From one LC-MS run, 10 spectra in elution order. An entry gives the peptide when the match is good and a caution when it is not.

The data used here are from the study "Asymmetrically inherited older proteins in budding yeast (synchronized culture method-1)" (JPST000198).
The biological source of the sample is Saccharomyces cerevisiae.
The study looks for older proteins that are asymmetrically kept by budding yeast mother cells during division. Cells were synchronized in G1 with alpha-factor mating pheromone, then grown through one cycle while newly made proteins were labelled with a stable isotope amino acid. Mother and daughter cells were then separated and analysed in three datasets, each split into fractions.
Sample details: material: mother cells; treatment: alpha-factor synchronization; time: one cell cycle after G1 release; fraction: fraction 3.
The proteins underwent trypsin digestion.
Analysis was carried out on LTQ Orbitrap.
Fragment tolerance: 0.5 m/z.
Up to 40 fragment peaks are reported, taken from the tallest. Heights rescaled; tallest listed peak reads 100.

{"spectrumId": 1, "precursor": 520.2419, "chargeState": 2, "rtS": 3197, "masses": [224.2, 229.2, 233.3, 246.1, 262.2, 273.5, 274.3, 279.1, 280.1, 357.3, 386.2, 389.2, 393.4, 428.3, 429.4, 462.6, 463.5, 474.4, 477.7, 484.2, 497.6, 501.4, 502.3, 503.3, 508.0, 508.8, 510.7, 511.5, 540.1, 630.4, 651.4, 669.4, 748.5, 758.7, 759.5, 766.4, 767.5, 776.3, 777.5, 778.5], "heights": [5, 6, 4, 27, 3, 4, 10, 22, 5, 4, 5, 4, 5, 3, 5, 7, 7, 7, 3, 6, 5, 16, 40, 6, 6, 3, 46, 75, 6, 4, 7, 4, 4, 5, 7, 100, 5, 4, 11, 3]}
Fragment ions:
y3: 393.4
y5: 651.4
y6: 766.4
b2: 274.3
b3: 389.2
y2-NH3: 229.2
y6-H2O: 748.5
b6-H2O: 776.3
y2 or a2: 246.1
precursor-H2O²⁺: 511.5
y6 M+1: 767.5
Sequences that fit:
* C[+57.0215]IDEEFVK, probability 90%
Chemical formula: C45H70N10O16S | Precursor mass error: +0.0 ppm | Protein match: Transcription initiation factor IIE subunit beta (TFA2, P36145)

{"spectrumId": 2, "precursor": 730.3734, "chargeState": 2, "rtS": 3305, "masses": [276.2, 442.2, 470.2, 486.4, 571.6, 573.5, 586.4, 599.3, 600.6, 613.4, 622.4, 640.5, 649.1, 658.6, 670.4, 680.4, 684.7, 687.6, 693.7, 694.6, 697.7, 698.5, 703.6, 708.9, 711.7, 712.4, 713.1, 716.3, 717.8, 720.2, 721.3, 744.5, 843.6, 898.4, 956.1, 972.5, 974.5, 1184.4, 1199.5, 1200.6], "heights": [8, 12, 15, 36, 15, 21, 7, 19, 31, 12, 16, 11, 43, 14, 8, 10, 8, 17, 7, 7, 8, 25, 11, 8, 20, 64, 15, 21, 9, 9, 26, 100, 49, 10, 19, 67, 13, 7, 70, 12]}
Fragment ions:
y2: 276.2
y4: 486.4
y5: 573.5
y6: 687.6
y7: 744.5
y8: 843.6
y9: 972.5
y12²⁺: 622.4
b7: 716.3
b10: 974.5
y6-NH3: 670.4
y12-H2O²⁺: 613.4
b5-H2O: 470.2
b6-H2O: 599.3
b7-H2O: 698.5
precursor-H2O²⁺: 721.3
Sequences that fit:
* ESTGIEVGNSPITR, probability 99%
Chemical formula: C60H102N18O24 | Precursor mass error: +0.6 ppm | Protein match: Uncharacterized protein YFR016C (YFR016C, P43597)

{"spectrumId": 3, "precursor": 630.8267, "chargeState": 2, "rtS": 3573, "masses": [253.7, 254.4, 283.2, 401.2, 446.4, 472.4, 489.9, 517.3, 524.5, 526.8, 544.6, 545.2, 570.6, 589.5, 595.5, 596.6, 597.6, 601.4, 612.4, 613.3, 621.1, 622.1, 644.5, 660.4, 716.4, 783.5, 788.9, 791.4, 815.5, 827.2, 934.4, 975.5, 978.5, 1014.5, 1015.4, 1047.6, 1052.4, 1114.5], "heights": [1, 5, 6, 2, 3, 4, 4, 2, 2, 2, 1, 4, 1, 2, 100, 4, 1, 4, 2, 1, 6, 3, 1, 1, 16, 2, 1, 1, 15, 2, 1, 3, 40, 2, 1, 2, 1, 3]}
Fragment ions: nothing assigned
Sequences that fit: no reliable match

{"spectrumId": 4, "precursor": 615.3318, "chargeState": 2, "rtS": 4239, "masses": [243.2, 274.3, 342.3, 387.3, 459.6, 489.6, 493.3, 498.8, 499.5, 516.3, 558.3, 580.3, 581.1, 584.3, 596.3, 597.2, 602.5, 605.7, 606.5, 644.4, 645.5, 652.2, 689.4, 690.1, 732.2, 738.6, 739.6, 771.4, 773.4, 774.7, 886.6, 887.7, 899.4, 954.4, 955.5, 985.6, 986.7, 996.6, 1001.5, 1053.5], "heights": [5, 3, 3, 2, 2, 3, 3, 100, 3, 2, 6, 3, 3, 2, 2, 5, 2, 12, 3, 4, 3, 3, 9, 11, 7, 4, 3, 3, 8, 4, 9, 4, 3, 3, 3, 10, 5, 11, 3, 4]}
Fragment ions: nothing assigned
Sequences that fit: unassigned

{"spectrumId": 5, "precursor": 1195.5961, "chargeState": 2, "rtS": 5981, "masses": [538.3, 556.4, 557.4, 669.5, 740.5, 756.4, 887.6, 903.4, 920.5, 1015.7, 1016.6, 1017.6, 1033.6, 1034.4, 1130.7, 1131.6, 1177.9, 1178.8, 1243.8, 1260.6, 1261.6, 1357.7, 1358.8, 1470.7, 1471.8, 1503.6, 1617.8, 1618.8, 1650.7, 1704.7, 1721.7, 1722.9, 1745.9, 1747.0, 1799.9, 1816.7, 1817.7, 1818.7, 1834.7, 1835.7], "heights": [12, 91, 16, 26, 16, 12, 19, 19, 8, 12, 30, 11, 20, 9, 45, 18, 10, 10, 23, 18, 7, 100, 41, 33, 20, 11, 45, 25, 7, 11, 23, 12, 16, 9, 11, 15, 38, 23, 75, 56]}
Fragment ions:
y6: 556.4
y7: 669.5
y8: 740.5
y9: 887.6
y10: 1016.6
y11: 1130.7
y12: 1243.8
y13: 1357.7
y14: 1470.7
y15: 1617.8
y17: 1745.9
b9: 920.5
b10: 1033.6
b12: 1260.6
b14: 1503.6
b15: 1650.7
b16: 1721.7
b17: 1834.7
y6-H2O: 538.3
b8-NH3: 756.4
b9-NH3: 903.4
b16-NH3: 1704.7
b17-H2O: 1816.7
y6 M+1: 557.4
y10 M+1: 1017.6
b10 M+1: 1034.4
y11 M+1: 1131.6
b12 M+1: 1261.6
y13 M+1: 1358.8
y14 M+1: 1471.8
y15 M+1: 1618.8
b16 M+1: 1722.9
y17 M+1: 1747.0
b17 M+1: 1835.7
Sequences that fit:
* ALDNAC[+57.0215]GAFININEFALPAGSPK, probability 99%
Chemical formula: C106H164N28O33S | Precursor mass error: +1.7 ppm | Protein match: Cell division control protein 53 (CDC53, Q12018)

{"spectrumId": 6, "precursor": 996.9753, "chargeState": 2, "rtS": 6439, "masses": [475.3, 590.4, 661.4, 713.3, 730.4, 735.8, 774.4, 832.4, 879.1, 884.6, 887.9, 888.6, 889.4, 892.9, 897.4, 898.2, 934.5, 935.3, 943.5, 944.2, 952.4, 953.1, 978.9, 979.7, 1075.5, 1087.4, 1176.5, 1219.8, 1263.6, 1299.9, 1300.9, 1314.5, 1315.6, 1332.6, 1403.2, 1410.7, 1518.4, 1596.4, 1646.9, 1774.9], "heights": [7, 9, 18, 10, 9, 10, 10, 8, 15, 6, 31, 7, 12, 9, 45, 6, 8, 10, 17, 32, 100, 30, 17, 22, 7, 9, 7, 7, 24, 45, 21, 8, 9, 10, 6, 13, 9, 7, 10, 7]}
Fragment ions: nothing assigned
Sequences that fit: unidentified

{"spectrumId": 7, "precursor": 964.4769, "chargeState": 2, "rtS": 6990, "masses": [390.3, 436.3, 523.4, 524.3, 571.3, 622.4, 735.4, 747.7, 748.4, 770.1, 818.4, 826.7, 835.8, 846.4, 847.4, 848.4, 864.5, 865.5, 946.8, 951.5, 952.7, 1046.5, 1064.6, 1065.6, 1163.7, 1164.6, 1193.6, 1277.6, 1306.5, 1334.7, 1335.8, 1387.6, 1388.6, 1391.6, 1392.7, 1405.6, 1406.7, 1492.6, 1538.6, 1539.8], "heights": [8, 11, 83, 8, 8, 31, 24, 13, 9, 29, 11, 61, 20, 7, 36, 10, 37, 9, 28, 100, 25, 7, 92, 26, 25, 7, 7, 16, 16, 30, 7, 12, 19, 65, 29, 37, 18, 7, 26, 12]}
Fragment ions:
y3: 436.3
y4: 523.4
y5: 622.4
y6: 735.4
y8: 951.5
y9: 1064.6
y10: 1163.7
y11: 1277.6
y12: 1334.7
y13: 1391.6
y14: 1538.6
y14²⁺: 770.1
y15²⁺: 826.7
b3: 390.3
b11: 1193.6
b12: 1306.5
b13: 1405.6
b14: 1492.6
b13-NH3: 1388.6
b8-NH3 or y7-NH3: 847.4
y7 or b8: 864.5
y4 M+1: 524.3
y8 M+1: 952.7
y9 M+1: 1065.6
y10 M+1: 1164.6
y12 M+1: 1335.8
y13 M+1: 1392.7
b13 M+1: 1406.7
y14 M+1: 1539.8
Sequences that fit:
* FELFGGNVISELVSC[+57.0215]EK, probability 99%
Chemical formula: C86H134N20O28S | Precursor mass error: -0.2 ppm | Protein match: Hsp90 co-chaperone AHA1 (AHA1, Q12449)

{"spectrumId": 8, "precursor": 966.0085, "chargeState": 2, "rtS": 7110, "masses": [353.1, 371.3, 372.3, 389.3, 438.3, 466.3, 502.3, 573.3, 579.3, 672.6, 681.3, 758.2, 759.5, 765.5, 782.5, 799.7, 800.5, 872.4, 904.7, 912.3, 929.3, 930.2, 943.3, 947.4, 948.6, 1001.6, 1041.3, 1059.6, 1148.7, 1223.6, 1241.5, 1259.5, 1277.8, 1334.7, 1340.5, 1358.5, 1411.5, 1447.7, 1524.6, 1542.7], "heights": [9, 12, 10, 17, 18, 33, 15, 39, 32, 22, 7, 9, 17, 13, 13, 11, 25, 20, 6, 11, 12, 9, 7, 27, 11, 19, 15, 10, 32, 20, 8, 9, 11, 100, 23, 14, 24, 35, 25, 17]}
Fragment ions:
y3: 389.3
y4: 502.3
y5: 573.3
y6: 672.6
y8: 872.4
y9: 1001.6
y10: 1148.7
y11: 1277.8
y12: 1334.7
y13: 1447.7
b10: 1059.6
b12: 1259.5
b15: 1542.7
y15-H2O²⁺: 800.5
b4-H2O: 353.1
b5-H2O: 466.3
b6-H2O: 579.3
b8-H2O: 765.5
b12-H2O: 1241.5
b4 or y3-H2O: 371.3
Sequences that fit:
* EPSGIIGEFESLVAIQNK, probability 99%
Chemical formula: C86H139N21O29 | Precursor mass error: -1.2 ppm | Protein match: Probable dipeptidyl peptidase 3 (YOL057W, Q08225)

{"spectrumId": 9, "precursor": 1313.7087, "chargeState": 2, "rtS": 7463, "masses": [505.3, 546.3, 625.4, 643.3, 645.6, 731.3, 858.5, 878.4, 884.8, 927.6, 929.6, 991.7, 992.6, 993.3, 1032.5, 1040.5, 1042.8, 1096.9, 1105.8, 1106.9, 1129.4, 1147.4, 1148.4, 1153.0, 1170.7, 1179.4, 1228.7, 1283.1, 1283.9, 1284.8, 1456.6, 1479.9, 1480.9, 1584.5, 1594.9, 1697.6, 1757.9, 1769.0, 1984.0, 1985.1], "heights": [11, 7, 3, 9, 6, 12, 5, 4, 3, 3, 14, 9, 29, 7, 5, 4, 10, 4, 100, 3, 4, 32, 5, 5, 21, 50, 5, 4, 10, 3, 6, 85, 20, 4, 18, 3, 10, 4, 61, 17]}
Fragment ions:
y6: 546.3
y7: 645.6
y9: 858.5
y10: 929.6
y11: 1042.8
y12: 1170.7
y13: 1283.9
y15: 1479.9
y16: 1594.9
y17: 1757.9
y19: 1984.0
y19²⁺: 992.6
y21²⁺: 1105.8
y22²⁺: 1179.4
y23²⁺: 1228.7
b6: 643.3
b9: 1032.5
b10: 1147.4
b13: 1456.6
b16: 1769.0
b6-H2O: 625.4
b10-H2O: 1129.4
b10 M+1: 1148.4
y13 M+1: 1284.8
y15 M+1: 1480.9
y19 M+1: 1985.1
Sequences that fit:
* IGVFPEPEYDPVIQIANVVSIAGAK, probability 99%
Chemical formula: C122H192N28O36 | Precursor mass error: -1.0 ppm | Protein match: DNA polymerase delta catalytic subunit (POL3, P15436)

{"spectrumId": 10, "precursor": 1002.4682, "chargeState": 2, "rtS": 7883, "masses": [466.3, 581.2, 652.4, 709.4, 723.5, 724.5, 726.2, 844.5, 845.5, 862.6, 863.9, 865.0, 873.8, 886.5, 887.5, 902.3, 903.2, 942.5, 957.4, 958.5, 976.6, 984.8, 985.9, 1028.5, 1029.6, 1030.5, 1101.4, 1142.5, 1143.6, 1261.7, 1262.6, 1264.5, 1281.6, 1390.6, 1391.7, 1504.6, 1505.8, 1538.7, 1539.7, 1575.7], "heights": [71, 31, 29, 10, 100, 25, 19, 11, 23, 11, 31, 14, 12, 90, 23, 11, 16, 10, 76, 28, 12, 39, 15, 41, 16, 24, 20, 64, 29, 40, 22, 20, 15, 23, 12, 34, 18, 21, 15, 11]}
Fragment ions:
y7: 903.2
b8: 957.4
b10: 1101.4
b11: 1264.5
b4-H2O: 466.3
b5-H2O: 581.2
b8 M+1: 958.5
Sequences that fit:
* KLNKDETQSGYSTTEM[+15.9949]R, probability 60%
* none of these, probability 40%